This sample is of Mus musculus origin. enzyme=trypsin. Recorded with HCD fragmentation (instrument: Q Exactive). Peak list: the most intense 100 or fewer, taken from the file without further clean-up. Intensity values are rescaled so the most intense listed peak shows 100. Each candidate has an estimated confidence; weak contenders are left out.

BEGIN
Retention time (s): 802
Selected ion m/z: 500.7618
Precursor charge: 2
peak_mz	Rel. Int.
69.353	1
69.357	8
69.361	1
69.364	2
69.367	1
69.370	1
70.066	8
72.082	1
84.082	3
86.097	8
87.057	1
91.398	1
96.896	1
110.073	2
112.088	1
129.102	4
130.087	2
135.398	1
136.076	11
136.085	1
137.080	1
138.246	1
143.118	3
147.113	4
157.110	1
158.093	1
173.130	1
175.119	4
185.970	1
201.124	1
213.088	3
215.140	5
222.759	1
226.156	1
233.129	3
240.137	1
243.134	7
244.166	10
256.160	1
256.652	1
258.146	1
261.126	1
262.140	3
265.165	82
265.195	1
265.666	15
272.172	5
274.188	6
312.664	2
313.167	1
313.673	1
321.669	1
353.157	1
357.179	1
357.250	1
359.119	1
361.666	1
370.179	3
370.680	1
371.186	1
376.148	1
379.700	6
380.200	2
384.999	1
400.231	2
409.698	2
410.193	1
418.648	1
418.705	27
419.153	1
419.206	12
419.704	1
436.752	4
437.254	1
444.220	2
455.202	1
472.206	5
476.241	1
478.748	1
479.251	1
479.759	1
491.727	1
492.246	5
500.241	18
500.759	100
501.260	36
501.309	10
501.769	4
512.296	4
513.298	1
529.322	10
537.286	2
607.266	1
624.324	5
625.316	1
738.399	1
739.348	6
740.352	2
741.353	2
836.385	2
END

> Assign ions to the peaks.
  70.066 P immonium
  86.097 L/I immonium
  87.057 N immonium
  112.088 R-NH3 immonium
  157.110 y(1)-H2O
  158.093 y(1)-NH3
  175.119 y(1)
  213.088 int. DP
  215.140 a(2)
  243.134 b(2)
  256.160 y(4)-H2O++
  256.652 y(4)-NH3++
  265.165 y(4)++
  265.666 y(4)++ isotope
  313.673 y(5)-H2O++
  357.179 b(3)
  359.119 int. END
  379.700 y(6)++
  380.200 y(6)++ isotope
  444.220 y(7)++
  472.206 b(4)
  492.246 p-NH3++
  500.759 p++
  501.260 p++ isotope
  512.296 y(4)-NH3
  513.298 y(4)-NH3 isotope
  529.322 y(4)

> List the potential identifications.
1) LENDPRTR (highly likely)
Probable second peptide in the scan: YPDSHQPR (2+), giving b(2) 261.126, y(2) 272.172, b(3) 376.148, y(3) 400.231, y(5) 624.324, y(6) 739.348